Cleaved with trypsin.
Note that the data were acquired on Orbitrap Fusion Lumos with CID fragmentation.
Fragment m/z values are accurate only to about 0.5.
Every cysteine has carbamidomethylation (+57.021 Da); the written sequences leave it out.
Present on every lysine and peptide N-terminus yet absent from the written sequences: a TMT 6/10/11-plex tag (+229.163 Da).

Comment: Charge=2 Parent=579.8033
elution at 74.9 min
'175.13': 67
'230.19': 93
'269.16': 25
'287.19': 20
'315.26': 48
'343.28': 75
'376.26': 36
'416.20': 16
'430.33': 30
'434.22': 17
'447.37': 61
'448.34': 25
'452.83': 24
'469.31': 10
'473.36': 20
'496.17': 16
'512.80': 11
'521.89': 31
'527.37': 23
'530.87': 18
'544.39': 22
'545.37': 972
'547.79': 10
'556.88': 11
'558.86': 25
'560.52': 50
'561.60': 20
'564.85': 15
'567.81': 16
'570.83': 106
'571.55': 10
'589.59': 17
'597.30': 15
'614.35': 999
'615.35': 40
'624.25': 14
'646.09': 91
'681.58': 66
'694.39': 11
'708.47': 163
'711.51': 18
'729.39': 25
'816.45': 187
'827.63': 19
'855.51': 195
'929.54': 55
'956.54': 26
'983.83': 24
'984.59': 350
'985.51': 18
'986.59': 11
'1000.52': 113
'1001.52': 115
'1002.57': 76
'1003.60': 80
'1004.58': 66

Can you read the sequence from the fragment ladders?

The precursor appears at m/z 579.8033 with charge 2+; its neutral mass is 1157.592 Da.

For the y series, read from the C-terminus and start from water plus a proton (19.018):
y1 175.13: +156.11 = R
y(n) 614.35: +439.22 = residues not identified by this step
y(n) 729.39: +115.04 = D
y(n) 816.45: +87.06 = S
Final y -> MH+: 342.15 = L/I with the terminal +229.16

We read the b series from the N-terminus, starting from a proton (1.007):
b1 343.28: +342.27 = L/I with the terminal +229.16
b2 430.33: +87.05 = S
b3 545.37: +115.04 = D
b4 708.47: +163.10 = Y
b5 855.51: +147.04 = F
b6 984.59: +129.08 = E
Interval from the last b ion to the full peptide (MH+ less H2O): 156.00 = R

ISDYFER is the matched peptide, and its calculated mass is 1157.592 Da. Caveat: nothing in these steps tells L from I.

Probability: 0.99
Peak assignments: y1 = 175.13; y2-NH3 = 287.19; a1 = 315.26; b1 = 343.28; b2 = 430.33; b3-H2O = 527.37; b3 = 545.37; p-H2O++ = 570.83; y4 = 614.35; y4 iso1 = 615.35; b4 = 708.47; y5 = 729.39; y6 = 816.45; b5 = 855.51; a6 = 956.54; b6 = 984.59; b6 iso1 = 985.51